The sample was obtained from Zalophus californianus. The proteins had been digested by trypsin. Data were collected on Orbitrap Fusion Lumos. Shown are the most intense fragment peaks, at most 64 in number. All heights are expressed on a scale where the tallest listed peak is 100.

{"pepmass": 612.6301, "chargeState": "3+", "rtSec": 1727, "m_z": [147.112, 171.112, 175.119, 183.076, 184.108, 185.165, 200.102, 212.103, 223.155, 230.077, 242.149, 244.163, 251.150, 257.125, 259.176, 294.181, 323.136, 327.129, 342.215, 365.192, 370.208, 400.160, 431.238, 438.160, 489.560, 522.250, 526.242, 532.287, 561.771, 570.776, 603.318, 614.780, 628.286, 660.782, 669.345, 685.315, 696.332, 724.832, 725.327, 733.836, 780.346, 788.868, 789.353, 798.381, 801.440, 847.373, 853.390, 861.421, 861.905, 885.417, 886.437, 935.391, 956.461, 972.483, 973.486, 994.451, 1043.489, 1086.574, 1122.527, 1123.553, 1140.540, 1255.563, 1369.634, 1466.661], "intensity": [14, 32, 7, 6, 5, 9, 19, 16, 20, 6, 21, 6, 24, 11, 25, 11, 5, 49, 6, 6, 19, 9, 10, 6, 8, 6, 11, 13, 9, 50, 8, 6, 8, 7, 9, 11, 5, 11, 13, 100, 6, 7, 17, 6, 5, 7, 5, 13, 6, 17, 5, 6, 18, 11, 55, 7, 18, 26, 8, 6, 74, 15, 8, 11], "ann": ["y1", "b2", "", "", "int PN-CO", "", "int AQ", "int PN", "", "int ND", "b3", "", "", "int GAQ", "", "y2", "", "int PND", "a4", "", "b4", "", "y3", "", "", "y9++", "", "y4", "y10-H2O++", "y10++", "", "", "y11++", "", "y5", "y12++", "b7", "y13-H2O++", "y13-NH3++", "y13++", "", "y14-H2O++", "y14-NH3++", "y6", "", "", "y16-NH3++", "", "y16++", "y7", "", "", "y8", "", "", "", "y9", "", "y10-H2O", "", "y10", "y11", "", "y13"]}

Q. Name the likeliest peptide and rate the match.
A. {"IGAQPNDPSASEHTHFK": "secure, 99%"}